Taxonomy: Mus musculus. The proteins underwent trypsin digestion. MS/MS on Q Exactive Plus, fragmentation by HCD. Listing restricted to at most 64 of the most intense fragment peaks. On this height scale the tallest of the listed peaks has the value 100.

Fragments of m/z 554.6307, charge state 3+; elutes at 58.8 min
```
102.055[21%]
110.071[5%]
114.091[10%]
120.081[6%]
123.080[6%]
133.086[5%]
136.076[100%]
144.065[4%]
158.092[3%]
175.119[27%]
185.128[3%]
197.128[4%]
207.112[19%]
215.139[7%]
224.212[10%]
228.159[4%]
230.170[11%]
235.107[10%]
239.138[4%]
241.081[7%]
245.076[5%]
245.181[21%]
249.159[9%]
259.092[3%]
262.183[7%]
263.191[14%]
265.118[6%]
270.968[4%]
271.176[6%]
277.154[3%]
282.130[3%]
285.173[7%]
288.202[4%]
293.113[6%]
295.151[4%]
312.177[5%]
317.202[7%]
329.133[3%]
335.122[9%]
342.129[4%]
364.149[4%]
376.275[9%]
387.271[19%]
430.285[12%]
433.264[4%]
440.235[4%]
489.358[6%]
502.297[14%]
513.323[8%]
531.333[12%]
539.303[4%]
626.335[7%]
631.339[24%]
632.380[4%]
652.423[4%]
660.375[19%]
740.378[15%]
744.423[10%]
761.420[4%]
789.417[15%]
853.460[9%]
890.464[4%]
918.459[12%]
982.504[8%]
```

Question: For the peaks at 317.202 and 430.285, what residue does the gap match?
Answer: The observed gap, 113.083, agrees with the residue mass of leucine or isoleucine (L/I), 113.084.

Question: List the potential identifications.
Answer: (tmt)-SLTEEEIEDVLR
Certainty: 0.99

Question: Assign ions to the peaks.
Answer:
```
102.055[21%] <imm E>
110.071[5%] <?>
114.091[10%] <?>
120.081[6%] <?>
123.080[6%] <?>
133.086[5%] <?>
136.076[100%] <?>
144.065[4%] <?>
158.092[3%] <y1-NH3>
175.119[27%] <y1>
185.128[3%] <?>
197.128[4%] <?>
207.112[19%] <?>
215.139[7%] <?>
224.212[10%] <?>
228.159[4%] <?>
230.170[11%] <intact tag>
235.107[10%] <?>
239.138[4%] <?>
241.081[7%] <?>
245.076[5%] <?>
245.181[21%] <?>
249.159[9%] <?>
259.092[3%] <?>
262.183[7%] <?>
263.191[14%] <?>
265.118[6%] <?>
270.968[4%] <?>
271.176[6%] <y2-NH3>
277.154[3%] <?>
282.130[3%] <?>
285.173[7%] <?>
288.202[4%] <y2>
293.113[6%] <?>
295.151[4%] <?>
312.177[5%] <?>
317.202[7%] <b1>
329.133[3%] <?>
335.122[9%] <?>
342.129[4%] <?>
364.149[4%] <?>
376.275[9%] <?>
387.271[19%] <y3>
430.285[12%] <b2>
433.264[4%] <?>
440.235[4%] <?>
489.358[6%] <?>
502.297[14%] <y4>
513.323[8%] <b3-H2O>
531.333[12%] <b3>
539.303[4%] <?>
626.335[7%] <?>
631.339[24%] <y5>
632.380[4%] <a4>
652.423[4%] <?>
660.375[19%] <b4>
740.378[15%] <?>
744.423[10%] <y6>
761.420[4%] <a5>
789.417[15%] <b5>
853.460[9%] <?>
890.464[4%] <a6>
918.459[12%] <b6>
982.504[8%] <?>
```

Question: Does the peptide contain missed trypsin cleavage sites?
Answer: No.

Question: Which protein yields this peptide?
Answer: Arylamine N-acetyltransferase 2 (Nat2, P50295), residues 257 to 268.

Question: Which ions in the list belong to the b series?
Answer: b1, b2, b3, b4, b5 and b6.

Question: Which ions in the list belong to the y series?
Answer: y1, y2, y3, y4, y5 and y6.